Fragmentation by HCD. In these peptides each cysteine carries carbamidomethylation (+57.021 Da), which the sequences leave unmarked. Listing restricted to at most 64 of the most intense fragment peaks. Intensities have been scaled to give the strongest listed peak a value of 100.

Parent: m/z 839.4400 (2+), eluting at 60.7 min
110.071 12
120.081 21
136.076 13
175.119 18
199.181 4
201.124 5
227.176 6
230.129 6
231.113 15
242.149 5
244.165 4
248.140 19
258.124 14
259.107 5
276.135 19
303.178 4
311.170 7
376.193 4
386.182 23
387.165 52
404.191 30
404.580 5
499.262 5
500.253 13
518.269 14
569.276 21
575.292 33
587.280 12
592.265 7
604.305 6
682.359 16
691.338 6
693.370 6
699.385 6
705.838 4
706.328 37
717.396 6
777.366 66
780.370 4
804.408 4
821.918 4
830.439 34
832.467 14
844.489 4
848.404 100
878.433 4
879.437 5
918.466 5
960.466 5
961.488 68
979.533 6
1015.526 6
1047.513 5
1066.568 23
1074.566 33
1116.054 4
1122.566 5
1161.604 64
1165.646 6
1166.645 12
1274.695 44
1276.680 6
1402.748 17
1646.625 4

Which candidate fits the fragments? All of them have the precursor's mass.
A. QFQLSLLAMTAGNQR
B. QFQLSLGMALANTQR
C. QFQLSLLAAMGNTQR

Answer: C

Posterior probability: 99%
Fragment matches: immonium F = 120.081; y1 = 175.119; internal LL-CO = 199.181; internal LS = 201.124; internal LL = 227.176; internal QL = 242.149; a2 = 248.140; b2-H2O = 258.124; b2-NH3 = 259.107; b2 = 276.135; y2 = 303.178; a3 = 376.193; b3-H2O = 386.182; b3-NH3 = 387.165; b3 = 404.191; b4-H2O = 499.262; b4-NH3 = 500.253; y4 = 518.269; y5 = 575.292; b5-NH3 = 587.280; b5 = 604.305; y13-NH3^2+ = 693.370; b6-H2O = 699.385; y6 = 706.328; b6 = 717.396; y7 = 777.366; precursor-H2O^2+ = 830.439; y8 = 848.404; y9 = 961.488; y10 = 1074.566; y11 = 1161.604; y12 = 1274.695; y13 = 1402.748